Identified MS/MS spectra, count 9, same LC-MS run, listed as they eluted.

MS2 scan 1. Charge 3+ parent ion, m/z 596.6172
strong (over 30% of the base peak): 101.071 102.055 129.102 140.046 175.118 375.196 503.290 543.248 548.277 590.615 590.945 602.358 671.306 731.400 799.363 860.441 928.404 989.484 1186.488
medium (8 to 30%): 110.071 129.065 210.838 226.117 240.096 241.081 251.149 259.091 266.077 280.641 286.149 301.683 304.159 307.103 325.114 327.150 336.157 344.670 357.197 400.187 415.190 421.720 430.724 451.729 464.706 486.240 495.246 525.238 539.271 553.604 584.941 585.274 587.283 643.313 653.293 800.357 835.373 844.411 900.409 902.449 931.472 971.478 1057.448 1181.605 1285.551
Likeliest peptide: EREQQQEEEVKAER (prob. 99%)
Modified residues: none
Order taken from the database: none
Peak labels:
101.071,imm Q
102.055,a1
175.118,y1
241.081,internal-EE-H2O
259.091,internal-EE
286.149,b2
301.683,y5²⁺
304.159,y2
327.150,b5-H2O²⁺
336.157,b5²⁺
357.197,y6-H2O²⁺
375.196,y3
400.187,b6²⁺
415.190,b3
421.720,y7-H2O²⁺
430.724,y7²⁺
464.706,b7²⁺
486.240,y8-H2O²⁺
495.246,y8²⁺
503.290,y4
525.238,b4-H2O
543.248,b4
553.604,y13³⁺
590.615,precursor-H2O³⁺
590.945,precursor-NH3³⁺
602.358,y5
643.313,a5
653.293,b5-H2O
671.306,b5
731.400,y6
799.363,b6
860.441,y7
900.409,a7
928.404,b7
971.478,y8-H2O
989.484,y8
1057.448,b8
1186.488,b9
1285.551,b10

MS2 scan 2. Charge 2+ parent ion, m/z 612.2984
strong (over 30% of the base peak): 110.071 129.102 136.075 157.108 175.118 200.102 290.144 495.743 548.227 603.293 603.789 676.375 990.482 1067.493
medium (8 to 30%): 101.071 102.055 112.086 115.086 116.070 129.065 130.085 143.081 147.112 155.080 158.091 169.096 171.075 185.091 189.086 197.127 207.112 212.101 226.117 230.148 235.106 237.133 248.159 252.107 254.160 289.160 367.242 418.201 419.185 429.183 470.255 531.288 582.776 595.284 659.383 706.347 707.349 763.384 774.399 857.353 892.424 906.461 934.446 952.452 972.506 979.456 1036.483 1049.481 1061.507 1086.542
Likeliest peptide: RPLPPDEEDR (prob. 90%)
Modified residues: none
Order taken from the database: P4-D6
Peak labels:
102.055,imm E
112.086,imm R-NH3
157.108,y1-H2O
158.091,y1-NH3
175.118,y1
237.133,b2-NH3
254.160,b2
290.144,y2
367.242,b3
419.185,y3
429.183,y7²⁺
548.227,y4
603.293,precursor-H2O²⁺
603.789,precursor-NH3²⁺
676.375,b6
857.353,y7
1049.481,b9
1067.493,y9

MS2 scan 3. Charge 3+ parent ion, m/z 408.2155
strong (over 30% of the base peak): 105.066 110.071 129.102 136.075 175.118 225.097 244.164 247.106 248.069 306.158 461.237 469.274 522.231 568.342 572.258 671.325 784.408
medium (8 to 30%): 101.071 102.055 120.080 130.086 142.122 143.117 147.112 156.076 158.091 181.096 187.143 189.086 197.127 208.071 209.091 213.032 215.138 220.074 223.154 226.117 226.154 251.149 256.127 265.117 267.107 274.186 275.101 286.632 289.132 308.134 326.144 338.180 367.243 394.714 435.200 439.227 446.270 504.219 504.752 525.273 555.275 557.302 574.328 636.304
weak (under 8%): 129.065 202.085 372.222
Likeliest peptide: ITSHLVHEMR (prob. 99%)
Modified residues: none
Order taken from the database: none
Peak labels:
102.055,imm E
110.071,imm H
158.091,y1-NH3
175.118,y1
187.143,a2
197.127,b2-H2O
215.138,b2
286.632,y4²⁺
289.132,y2-NH3
306.158,y2
308.134,internal-TSH-H2O
326.144,internal-TSH
338.180,internal-SHL
435.200,y3
439.227,b4
461.237,y7²⁺
504.752,y8²⁺
555.275,y9²⁺
572.258,y4
671.325,y5
784.408,y6

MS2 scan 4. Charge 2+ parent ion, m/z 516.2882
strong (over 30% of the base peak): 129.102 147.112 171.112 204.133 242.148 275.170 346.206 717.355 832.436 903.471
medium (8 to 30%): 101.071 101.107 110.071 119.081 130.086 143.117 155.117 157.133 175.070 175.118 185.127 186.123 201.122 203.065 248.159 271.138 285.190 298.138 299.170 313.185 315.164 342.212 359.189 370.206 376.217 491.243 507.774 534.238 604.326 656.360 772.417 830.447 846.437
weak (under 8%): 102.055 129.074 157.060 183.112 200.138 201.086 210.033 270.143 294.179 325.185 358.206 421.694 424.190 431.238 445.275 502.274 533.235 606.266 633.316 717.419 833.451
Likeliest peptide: KADLLDQTK (prob. 99%)
Modified residues: none
Order taken from the database: none
Peak labels:
101.071,imm Q
101.107,a1
129.102,y1-H2O
130.086,y1-NH3
147.112,y1
183.112,b2-NH3
200.138,b2
248.159,y2
298.138,b3-NH3
315.164,b3
358.206,y3-H2O
359.189,y3-NH3
376.217,y3
491.243,y4
507.774,precursor-NH3²⁺
604.326,y5
656.360,b6
832.436,y7
903.471,y8

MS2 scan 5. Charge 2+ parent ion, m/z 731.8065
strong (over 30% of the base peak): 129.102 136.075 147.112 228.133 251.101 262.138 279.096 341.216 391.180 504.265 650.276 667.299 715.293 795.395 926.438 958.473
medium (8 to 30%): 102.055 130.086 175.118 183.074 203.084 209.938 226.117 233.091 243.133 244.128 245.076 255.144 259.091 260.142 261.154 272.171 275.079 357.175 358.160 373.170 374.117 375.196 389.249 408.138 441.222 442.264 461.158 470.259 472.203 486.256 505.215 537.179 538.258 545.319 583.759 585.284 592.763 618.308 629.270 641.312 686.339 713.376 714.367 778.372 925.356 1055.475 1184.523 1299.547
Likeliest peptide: YDEEMKEYNNK (prob. 99%)
Modified residues: none
Order taken from the database: none
Peak labels:
102.055,imm E
129.102,y1-H2O
130.086,y1-NH3
136.075,imm Y
147.112,y1
244.128,y2-NH3
245.076,internal-DE
251.101,a2
259.091,internal-EE
260.142,internal-MK
261.154,y2
279.096,b2
374.117,internal-DEE
375.196,y3
408.138,b3
537.179,b4
538.258,y4
583.759,y9-H2O²⁺
592.763,y9²⁺
650.276,y10²⁺
667.299,y5
778.372,y6-NH3
795.395,y6
925.356,b7
926.438,y7
1055.475,y8
1184.523,y9
1299.547,y10

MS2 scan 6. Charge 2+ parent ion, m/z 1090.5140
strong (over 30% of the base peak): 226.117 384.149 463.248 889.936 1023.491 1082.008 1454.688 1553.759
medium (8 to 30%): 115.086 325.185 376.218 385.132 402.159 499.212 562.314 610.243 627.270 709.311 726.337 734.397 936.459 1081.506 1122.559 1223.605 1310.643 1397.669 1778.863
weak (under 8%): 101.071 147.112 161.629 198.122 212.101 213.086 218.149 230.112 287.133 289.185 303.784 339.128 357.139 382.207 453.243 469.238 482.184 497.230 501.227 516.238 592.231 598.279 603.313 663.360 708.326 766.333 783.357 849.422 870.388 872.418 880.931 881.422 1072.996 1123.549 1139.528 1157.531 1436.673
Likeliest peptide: QTGDPQVGSSTVSSDATVSSAAK (prob. 99%)
Modified residues: none
Order taken from the database: Q1-T2
Peak labels:
101.071,a1
147.112,y1
198.122,internal-PQ-CO
212.101,b2-H2O
213.086,b2-NH3
218.149,y2
226.117,internal-PQ
230.112,b2
287.133,b3
289.185,y3
325.185,internal-PQV
376.218,y4
382.207,internal-PQVG
384.149,b4-H2O
385.132,b4-NH3
402.159,b4
463.248,y5
469.238,internal-PQVGS
482.184,b5-NH3
499.212,b5
562.314,y6
610.243,b6-NH3
627.270,b6
663.360,y7
708.326,b7-H2O
709.311,b7-NH3
726.337,b7
734.397,y8
766.333,b8-NH3
783.357,b8
849.422,y9
870.388,b9
880.931,y19-H2O²⁺
881.422,y19-NH3²⁺
889.936,y19²⁺
936.459,y10
1023.491,y11
1081.506,precursor-H2O²⁺
1082.008,precursor-NH3²⁺
1122.559,y12
1139.528,b12-H2O
1157.531,b12
1223.605,y13
1310.643,y14
1397.669,y15
1436.673,y16-H2O
1454.688,y16
1553.759,y17
1778.863,y19

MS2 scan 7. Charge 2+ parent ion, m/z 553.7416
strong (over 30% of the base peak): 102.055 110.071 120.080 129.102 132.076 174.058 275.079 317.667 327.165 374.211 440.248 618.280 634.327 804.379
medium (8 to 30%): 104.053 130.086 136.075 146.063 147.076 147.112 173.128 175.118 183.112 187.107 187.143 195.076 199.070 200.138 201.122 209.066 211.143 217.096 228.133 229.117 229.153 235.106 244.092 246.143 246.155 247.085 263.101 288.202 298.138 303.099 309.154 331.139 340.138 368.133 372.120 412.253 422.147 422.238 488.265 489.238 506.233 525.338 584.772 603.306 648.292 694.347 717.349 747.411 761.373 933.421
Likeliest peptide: [+42.0106]-MESVEDQAR (prob. 99%)
Modified residues: acetylation on the N-terminus
Order taken from the database: none
Peak labels:
102.055,imm E
104.053,imm M
146.063,a1
174.058,b1
175.118,y1
246.155,y2
303.099,b2
372.120,b3-H2O
374.211,y3
489.238,y4
618.280,y5
717.349,y6
804.379,y7
933.421,y8

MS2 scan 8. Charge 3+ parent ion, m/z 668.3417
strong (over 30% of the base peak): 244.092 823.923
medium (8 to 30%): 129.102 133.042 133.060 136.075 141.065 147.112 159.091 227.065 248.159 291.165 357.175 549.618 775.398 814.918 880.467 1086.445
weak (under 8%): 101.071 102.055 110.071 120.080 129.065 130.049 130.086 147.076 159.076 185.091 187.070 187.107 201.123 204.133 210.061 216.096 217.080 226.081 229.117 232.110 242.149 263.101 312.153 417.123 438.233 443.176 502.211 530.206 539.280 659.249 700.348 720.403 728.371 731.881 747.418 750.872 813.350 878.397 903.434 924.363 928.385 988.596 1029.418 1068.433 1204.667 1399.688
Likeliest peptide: DQLPSEETDKLKEEITK (prob. 99%)
Modified residues: none
Order taken from the database: D1-Q2, T8-D9, K10-L11, K12-I15
Peak labels:
101.071,imm Q
102.055,imm E
129.102,y1-H2O
130.086,y1-NH3
147.112,y1
185.091,internal-PS
216.096,a2
217.080,internal-SE
226.081,b2-H2O
227.065,b2-NH3
242.149,internal-QL
244.092,b2
248.159,y2
357.175,b3
443.176,internal-PSEE
549.618,y14³⁺
659.249,internal-PSEETD
731.881,y12²⁺
747.418,y6
775.398,y13²⁺
814.918,y14-H2O²⁺
823.923,y14²⁺
880.467,y15²⁺
988.596,y8
1204.667,y10

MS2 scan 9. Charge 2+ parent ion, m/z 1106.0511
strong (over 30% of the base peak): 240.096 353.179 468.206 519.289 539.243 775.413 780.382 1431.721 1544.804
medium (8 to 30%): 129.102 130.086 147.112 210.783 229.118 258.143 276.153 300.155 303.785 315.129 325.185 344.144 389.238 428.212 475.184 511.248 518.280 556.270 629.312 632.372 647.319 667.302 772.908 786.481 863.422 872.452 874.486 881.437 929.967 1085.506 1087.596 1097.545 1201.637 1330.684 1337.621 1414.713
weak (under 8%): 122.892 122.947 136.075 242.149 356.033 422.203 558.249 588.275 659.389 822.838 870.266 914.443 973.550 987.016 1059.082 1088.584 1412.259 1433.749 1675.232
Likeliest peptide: [-17.0265]-QQLDAQLTENNVVKEELEK (prob. 90%)
Modified residues: cyclisation to pyroglutamate on the N-terminus
Order taken from the database: Q1-Q2
Peak labels:
129.102,y1-H2O
130.086,y1-NH3
147.112,y1
229.118,internal-LD
240.096,b2
242.149,internal-QL
258.143,y2-H2O
276.153,y2
300.155,internal-LDA
315.129,internal-DAQ
325.185,a3
353.179,b3
389.238,y3
428.212,internal-QLDA
468.206,b4
511.248,a5
518.280,y4
539.243,b5
629.312,y5-H2O
647.319,y5
667.302,b6
772.908,y13²⁺
775.413,y6
780.382,b7
863.422,b8-H2O
872.452,y15²⁺
874.486,y7
881.437,b8
929.967,y16²⁺
973.550,y8
1087.596,y9
1097.545,precursor-NH3²⁺
1201.637,y10
1330.684,y11
1337.621,b12
1414.713,y12-NH3
1431.721,y12
1544.804,y13

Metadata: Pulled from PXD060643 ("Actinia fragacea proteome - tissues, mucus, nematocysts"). The sample under study is from Actinia fragacea. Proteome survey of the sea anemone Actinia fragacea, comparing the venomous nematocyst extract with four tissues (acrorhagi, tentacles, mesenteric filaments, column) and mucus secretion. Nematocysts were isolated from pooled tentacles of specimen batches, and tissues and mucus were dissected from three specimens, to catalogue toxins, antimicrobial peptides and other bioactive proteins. Sample details: extract: SDT buffer protein extract, trypsin digest. The proteins had been digested by trypsin. The measurements used Q Exactive HF as the mass spectrometer and HCD for fragmentation.